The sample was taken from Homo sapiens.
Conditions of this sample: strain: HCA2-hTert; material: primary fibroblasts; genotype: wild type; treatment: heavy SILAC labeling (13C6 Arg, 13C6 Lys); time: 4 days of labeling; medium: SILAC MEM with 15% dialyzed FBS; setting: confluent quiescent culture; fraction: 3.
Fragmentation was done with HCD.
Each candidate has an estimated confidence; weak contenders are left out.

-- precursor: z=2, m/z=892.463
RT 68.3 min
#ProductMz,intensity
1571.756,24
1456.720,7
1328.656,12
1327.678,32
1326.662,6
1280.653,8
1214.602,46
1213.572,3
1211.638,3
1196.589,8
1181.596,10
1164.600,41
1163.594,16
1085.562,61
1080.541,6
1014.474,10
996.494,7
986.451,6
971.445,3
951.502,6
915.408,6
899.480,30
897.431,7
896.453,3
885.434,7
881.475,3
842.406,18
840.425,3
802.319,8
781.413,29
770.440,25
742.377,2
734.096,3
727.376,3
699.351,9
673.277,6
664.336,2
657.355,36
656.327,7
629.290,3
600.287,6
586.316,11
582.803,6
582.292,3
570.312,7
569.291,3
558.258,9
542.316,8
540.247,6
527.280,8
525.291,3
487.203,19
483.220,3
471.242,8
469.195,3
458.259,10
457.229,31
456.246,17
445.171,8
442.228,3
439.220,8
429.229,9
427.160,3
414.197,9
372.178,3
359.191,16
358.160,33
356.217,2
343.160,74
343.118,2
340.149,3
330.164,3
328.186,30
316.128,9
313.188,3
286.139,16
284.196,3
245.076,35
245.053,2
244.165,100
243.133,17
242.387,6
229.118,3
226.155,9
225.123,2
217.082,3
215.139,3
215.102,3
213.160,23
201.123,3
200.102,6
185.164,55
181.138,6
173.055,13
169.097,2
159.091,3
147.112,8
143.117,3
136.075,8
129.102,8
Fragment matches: 147.112 y(1) +K, 244.165 y(2) +P, 359.191 y(3) +D, 458.259 y(4) +V, 586.316 y(5) +Q, 657.355 y(6) +A, 770.440 y(7) +I, 899.480 y(8) +E, 1085.562 y(9) +W, 1214.602 y(10) +E, 1327.678 y(11) +L, 1456.720 y(12) +E, 1571.756 y(13) +D, 213.160 b(2) +LV, 328.186 b(3) +D, 457.229 b(4) +E, 570.312 b(5) +L, 699.351 b(6) +E, 885.434 b(7) +W, 1014.474 b(8) +E, 1326.662 b(11) +IAQ, 129.102 y(1)-H2O, 226.155 y(2)-H2O, 569.291 y(5)-NH3, 881.475 y(8)-H2O, 1196.589 y(10)-H2O, 439.220 b(4)-H2O, 185.164 a(2), 542.316 a(5), 200.102 int AQ, 215.102 int VD, 215.139 int EL-CO, 217.082 int DE-CO, 225.123 int EL-H2O, 243.133 int EL, 245.076 int DE, 313.188 int IAQ, 316.128 int EW, 340.149 int DEL-H2O, 343.160 int QVD, 358.160 int DEL, 372.178 int ELE, 414.197 int AQVD, 427.160 int EWE-H2O, 442.228 int EIAQ, 445.171 int EWE, 487.203 int DELE, 558.258 int ELEW, 159.091 W immonium
Candidate: LVDELEWEIAQVDPK
Confidence: high, 99%
PTMs: none; Chemical formula: C81H126N18O27; Monoisotopic mass: 1782.9040 Da; Protein: Protein canopy homolog 2 (CNPY2, Q9Y2B0); Protein positions: 34-48; Precursor neutral mass: 1782.911 Da